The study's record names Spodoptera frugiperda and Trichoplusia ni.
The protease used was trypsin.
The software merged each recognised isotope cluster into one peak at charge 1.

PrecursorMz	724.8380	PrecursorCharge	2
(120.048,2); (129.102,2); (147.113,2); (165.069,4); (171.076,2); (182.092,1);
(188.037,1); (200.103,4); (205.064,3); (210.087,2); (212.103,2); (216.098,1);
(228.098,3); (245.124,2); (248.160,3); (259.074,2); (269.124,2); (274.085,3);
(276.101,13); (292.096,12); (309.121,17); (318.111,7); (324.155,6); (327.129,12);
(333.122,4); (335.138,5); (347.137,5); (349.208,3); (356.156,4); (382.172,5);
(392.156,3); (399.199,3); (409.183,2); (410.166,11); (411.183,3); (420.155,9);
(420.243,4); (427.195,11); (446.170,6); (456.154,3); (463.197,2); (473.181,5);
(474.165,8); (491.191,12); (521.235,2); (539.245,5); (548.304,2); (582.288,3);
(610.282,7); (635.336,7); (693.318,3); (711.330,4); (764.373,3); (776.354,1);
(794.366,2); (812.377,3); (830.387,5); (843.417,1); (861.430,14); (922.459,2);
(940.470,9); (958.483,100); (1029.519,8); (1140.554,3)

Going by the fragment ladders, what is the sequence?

At charge 2+, a precursor m/z of 724.8380 gives a neutral mass of 1447.661 Da.

y series, read from the C-terminus, beginning at water plus a proton (19.018):
y1 147.113: +128.095 = K
y2 248.160: +101.047 = T
y3 349.208: +101.048 = T
y4 420.243: +71.035 = A
y5 548.304: +128.061 = Q
y6 635.336: +87.032 = S
y7 764.373: +129.037 = E
y8 861.430: +97.057 = P
y9 958.483: +97.053 = P
y10 1029.519: +71.036 = A
Going from the last y ion to the whole peptide (MH+): 419.15 = a stretch that the mass alone does not identify

With a proton (1.007) as the starting point, the b ladder from the N-terminus reads:
b? 292.096: +291.089 = a gap that could be C(+57.02) + M
b? 420.155: +128.059 = Q
b? 491.191: +71.036 = A

Combined: <gap 291.089>QAPPESQATTK. These steps give only the mass of each gap.

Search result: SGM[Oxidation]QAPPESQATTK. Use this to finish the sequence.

- SGM[Oxidation]: calculated 291.089, observed 291.089
Calculated mass 1447.661 Da; observed 1447.661 Da.

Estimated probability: 0.99
Fragment annotation:
* 129.102 = y1-H2O
* 147.113 = y1
* 200.103 = int QA
* 205.064 = int GM[Oxidation]
* 216.098 = int SQ
* 228.098 = b3-CH4SO
* 248.160 = y2
* 274.085 = b3-H2O
* 276.101 = int M[Oxidation]Q
* 292.096 = b3
* 324.155 = int PPE
* 333.122 = int GM[Oxidation]Q
* 347.137 = int M[Oxidation]QA
* 349.208 = y3
* 356.156 = b4-CH4SO
* 392.156 = a4
* 420.155 = b4
* 420.243 = y4
* 427.195 = b5-CH4SO
* 463.197 = a5
* 473.181 = b5-H2O
* 474.165 = b5-NH3
* 491.191 = b5
* 539.245 = int PPESQ
* 548.304 = y5
* 610.282 = int PPESQA
* 635.336 = y6
* 764.373 = y7
* 843.417 = y8-H2O
* 861.430 = y8
* 940.470 = y9-H2O
* 958.483 = y9
* 1029.519 = y10
* 1140.554 = y11-NH3